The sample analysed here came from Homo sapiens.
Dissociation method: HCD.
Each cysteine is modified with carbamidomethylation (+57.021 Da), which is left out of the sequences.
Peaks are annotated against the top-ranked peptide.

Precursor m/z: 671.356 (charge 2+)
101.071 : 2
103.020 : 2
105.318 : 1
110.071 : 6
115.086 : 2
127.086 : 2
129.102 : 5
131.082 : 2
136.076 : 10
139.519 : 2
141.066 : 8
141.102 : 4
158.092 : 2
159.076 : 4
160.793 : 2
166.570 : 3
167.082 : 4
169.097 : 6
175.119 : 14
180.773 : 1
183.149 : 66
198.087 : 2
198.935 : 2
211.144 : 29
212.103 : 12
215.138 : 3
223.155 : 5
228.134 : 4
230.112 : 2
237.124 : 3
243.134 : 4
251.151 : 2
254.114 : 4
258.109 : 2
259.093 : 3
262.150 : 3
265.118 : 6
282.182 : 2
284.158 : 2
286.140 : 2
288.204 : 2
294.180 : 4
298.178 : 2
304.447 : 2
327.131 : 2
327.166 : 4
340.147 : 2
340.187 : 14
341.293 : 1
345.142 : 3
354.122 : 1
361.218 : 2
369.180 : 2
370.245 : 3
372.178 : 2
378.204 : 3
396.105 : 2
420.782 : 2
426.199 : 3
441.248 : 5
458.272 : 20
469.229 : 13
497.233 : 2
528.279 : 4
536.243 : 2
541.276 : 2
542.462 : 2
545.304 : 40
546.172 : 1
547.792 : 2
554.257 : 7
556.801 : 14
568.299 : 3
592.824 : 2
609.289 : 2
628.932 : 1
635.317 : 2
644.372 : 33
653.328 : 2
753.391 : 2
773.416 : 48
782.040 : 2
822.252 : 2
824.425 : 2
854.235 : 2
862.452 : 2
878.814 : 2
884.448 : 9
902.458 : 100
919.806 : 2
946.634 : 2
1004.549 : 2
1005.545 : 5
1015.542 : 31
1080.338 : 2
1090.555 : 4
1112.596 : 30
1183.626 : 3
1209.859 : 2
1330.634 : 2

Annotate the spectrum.
y1 175.12
y2 262.15
y3 361.22
y4 458.27
y5 545.30
y6 644.37
y7 773.42
y8 902.46
y9 1015.54
y10 1112.60
y10(2+) 556.80
y11 1183.63
b2 159.08
b3 230.11
b4 327.17
y1-17 158.09
y4-17 441.25
y5-17 528.28
y7-18(2+) 378.20
y10-18(2+) 547.79
b2-18 141.07
b3-18 212.10
a2 131.08
internal-AP-28 141.10
internal-AP 169.10
internal-PI-28 183.15
internal-PI 211.14
internal-IE-28 215.14
internal-IE 243.13
internal-EE 259.09
internal-API 282.18
internal-VSP 284.16
internal-PIE 340.19
internal-IEE 372.18
internal-PIEE 469.23
internal-PIEEV 568.30

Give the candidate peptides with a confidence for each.
#1 ASAPIEEVSPVSR: 99%

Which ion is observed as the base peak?
It is y8 at m/z 902.458: the last 8 residues (EEVSPVSR), charge 1+.

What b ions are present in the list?
b2, b3 and b4.

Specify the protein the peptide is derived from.
Epidermal growth factor receptor kinase substrate 8-like protein 2 (EPS8L2, Q9H6S3), residues 441 to 453.